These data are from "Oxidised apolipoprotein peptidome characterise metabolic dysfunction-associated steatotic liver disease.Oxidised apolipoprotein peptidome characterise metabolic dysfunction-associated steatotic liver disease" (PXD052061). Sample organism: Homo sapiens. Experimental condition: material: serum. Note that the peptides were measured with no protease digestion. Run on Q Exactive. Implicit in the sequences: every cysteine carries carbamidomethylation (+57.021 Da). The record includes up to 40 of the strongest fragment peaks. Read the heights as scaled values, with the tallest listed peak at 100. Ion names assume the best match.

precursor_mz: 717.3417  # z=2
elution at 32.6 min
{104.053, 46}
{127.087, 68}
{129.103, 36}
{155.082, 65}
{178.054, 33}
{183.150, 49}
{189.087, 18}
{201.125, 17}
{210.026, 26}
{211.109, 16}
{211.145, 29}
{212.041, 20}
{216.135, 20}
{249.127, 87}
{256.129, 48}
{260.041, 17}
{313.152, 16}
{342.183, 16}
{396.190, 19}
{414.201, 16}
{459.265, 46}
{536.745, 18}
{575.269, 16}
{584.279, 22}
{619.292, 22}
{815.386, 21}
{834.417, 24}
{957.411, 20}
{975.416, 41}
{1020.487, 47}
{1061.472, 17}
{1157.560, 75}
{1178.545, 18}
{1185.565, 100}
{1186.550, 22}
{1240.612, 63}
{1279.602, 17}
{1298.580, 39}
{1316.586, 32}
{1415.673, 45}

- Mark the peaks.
  104.053 = Imm-M, 127.087 = a2+, 155.082 = b2+, 183.150 = internal-PL-CO, 211.145 = internal-PL, 216.135 = internal-SK, 249.127 = y2+, 256.129 = b3+, 313.152 = b4+, 342.183 = internal-PLM, 396.190 = b5-H2O+, 414.201 = b5+, 459.265 = y4+, 536.745 = b11++, 584.279 = b12-H2O++, 619.292 = y5+, 815.386 = b9+, 834.417 = y7+, 957.411 = b10-H2O+, 975.416 = b10+, 1020.487 = y9+, 1157.560 = a12+, 1178.545 = y11+, 1185.565 = b12+, 1279.602 = y12+, 1298.580 = b13-H2O+, 1316.586 = b13+

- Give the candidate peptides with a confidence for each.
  {"GPTGTGESKCPLMV": "high"}